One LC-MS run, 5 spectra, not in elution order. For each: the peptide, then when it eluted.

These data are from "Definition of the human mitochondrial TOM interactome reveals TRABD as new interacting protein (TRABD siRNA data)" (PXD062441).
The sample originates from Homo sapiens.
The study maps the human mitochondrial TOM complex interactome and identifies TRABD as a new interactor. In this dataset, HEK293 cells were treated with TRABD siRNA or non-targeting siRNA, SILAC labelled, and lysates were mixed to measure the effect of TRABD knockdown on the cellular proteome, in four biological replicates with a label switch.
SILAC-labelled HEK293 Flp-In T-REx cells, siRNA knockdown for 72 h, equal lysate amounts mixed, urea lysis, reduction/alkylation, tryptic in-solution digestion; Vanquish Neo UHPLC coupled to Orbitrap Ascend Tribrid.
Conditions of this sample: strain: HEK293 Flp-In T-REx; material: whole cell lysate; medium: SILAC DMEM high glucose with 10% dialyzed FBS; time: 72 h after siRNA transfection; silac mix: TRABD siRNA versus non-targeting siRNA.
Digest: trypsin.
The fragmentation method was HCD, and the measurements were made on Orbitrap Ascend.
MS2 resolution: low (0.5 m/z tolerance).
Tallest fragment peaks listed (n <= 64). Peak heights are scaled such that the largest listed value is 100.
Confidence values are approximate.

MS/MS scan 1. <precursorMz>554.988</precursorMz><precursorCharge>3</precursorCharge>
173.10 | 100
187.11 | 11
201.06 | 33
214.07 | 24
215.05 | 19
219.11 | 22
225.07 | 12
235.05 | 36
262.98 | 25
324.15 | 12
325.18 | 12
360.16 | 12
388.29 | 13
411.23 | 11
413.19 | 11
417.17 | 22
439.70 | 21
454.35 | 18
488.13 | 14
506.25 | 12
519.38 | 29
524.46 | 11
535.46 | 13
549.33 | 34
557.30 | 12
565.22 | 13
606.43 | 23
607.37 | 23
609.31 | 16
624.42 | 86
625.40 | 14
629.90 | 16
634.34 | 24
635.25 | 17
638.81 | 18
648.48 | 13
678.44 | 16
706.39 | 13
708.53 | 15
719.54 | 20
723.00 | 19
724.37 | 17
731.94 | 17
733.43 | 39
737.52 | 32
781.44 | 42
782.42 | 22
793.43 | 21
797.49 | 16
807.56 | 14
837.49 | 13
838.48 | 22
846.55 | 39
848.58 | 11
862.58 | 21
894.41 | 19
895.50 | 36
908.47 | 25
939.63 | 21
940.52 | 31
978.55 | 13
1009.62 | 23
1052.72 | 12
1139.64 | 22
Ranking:
1. TVVSHSLTTLGLEVAK(+8) | near certain
Ions assigned: a2 at 173.10, b2 at 201.06, y3 at 325.18, b8²⁺ at 413.19, y4 at 454.35, b5-H2O at 506.25, y6 at 624.42, y6 iso1 at 625.40, y12²⁺ at 638.81, b7-H2O at 706.39, b14²⁺ at 719.54, b7 at 724.37, y14²⁺ at 731.94, y7 at 737.52, y15²⁺ at 781.44, y8 at 838.48, b9-H2O at 908.47, y9 at 939.63, y10 at 1052.72, y11 at 1139.64
Eluted at 55.8 min

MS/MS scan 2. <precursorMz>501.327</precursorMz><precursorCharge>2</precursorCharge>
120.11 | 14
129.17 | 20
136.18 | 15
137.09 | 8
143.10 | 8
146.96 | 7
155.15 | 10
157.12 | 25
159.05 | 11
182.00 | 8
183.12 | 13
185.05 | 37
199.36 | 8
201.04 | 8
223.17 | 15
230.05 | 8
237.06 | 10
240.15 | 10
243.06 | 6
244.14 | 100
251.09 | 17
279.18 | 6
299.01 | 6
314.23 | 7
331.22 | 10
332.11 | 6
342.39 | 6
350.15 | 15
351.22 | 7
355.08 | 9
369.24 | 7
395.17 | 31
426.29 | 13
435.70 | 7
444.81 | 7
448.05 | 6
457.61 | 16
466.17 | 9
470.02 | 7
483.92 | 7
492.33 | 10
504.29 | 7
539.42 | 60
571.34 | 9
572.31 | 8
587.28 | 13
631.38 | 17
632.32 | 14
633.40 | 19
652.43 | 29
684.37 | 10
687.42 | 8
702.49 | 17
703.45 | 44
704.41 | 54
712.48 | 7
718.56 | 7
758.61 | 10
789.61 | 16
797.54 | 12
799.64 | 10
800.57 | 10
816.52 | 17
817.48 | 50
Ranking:
1. LVHIIGALR(+10) | near certain
Ions assigned: y1 at 185.05, b3 at 350.15, y3 at 369.24, y7²⁺ at 395.17, y4 at 426.29, y8²⁺ at 444.81, precursor-H2O²⁺ at 492.33, y5 at 539.42, b6 at 633.40, y6 at 652.43, b7-NH3 at 687.42, b7 at 704.41, b8 at 817.48
Eluted at 44.0 min

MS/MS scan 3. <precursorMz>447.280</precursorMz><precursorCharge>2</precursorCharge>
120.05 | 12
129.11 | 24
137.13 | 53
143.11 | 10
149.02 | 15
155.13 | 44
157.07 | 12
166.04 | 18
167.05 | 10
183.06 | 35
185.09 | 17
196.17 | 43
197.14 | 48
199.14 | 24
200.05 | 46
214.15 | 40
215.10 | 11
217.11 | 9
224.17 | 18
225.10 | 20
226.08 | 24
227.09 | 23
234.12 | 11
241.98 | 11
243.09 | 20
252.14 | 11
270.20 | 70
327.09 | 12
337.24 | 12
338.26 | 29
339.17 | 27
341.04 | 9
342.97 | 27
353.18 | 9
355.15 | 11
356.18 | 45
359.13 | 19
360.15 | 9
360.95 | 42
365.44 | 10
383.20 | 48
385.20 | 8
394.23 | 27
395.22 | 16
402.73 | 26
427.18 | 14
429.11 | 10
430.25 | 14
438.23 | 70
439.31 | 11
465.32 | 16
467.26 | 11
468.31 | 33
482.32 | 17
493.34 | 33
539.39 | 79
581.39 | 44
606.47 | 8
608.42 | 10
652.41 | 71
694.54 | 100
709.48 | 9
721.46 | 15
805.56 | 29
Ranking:
1. QILGVIDK(+8) | near certain
Ions assigned: y1-H2O at 137.13, y1 at 155.13, a2 at 214.15, b2-H2O at 224.17, b2-NH3 at 225.10, y2-H2O at 252.14, y2 at 270.20, b3-H2O at 337.24, b3-NH3 at 338.26, b3 at 355.15, y3 at 383.20, b4-H2O at 394.23, precursor-H2O²⁺ at 438.23, y4-NH3 at 465.32, y4 at 482.32, b5-H2O at 493.34, y5 at 539.39, b6-H2O at 606.47, y6 at 652.41, b7-H2O at 721.46
Eluted at 39.5 min

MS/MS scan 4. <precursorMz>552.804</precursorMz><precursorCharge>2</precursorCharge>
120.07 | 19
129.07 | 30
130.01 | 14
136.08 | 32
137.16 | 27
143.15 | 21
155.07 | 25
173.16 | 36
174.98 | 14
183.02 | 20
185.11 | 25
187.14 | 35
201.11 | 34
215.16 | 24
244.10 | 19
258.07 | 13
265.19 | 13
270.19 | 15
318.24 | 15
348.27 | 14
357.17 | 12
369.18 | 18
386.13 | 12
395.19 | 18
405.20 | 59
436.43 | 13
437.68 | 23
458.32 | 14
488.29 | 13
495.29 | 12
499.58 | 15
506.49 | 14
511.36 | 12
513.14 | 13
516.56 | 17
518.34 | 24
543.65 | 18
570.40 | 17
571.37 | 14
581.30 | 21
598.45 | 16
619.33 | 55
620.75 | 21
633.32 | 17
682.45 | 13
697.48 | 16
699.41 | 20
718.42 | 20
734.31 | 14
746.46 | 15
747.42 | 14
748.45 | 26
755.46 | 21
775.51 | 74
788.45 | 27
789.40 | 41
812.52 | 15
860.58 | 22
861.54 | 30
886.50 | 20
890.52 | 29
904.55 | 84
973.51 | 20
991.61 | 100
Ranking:
1. LSEGVTISYK(+8) | near certain
Ions assigned: Imm-Y at 136.08, y1 at 155.07, a2 at 173.16, b2-H2O at 183.02, b2 at 201.11, y2 at 318.24, b4-H2O at 369.18, y3 at 405.20, y4 at 518.34, y5 at 619.33, b7-H2O at 682.45, y6 at 718.42, y7 at 775.51, y8-H2O at 886.50, y8 at 904.55, y9-H2O at 973.51, y9 at 991.61
Eluted at 37.0 min

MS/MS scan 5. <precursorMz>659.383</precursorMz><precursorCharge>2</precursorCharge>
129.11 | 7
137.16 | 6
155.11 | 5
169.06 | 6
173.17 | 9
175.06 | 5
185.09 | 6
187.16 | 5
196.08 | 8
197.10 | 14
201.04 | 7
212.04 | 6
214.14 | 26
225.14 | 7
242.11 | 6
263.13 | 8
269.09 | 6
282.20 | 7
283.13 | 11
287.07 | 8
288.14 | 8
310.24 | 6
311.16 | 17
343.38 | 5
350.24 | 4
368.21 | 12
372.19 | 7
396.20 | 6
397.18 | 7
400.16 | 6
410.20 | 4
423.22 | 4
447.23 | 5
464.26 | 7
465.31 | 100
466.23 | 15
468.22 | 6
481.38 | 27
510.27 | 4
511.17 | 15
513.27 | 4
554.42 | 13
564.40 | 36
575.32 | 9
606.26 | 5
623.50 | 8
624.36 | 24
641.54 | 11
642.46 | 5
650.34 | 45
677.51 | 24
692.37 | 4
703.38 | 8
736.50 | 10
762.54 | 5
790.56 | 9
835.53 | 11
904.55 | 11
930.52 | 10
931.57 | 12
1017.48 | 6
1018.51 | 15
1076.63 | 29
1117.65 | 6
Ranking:
1. QIGDNLIVPGGVK(+8) | near certain
Ions assigned: y1-H2O at 137.16, y1 at 155.11, a2 at 214.14, b2-NH3 at 225.14, b2 at 242.11, b3-NH3 at 282.20, y3 at 311.16, y4-H2O at 350.24, y4 at 368.21, b4-H2O at 396.20, b4-NH3 at 397.18, y5-H2O at 447.23, y5 at 465.31, y5 iso1 at 466.23, b5-H2O at 510.27, b5-NH3 at 511.17, y6 at 564.40, b6-NH3 at 624.36, precursor-H2O²⁺ at 650.34, y7 at 677.51, b7-H2O at 736.50, y8 at 790.56, b8-H2O at 835.53, y9 at 904.55, y11 at 1076.63
Eluted at 50.5 min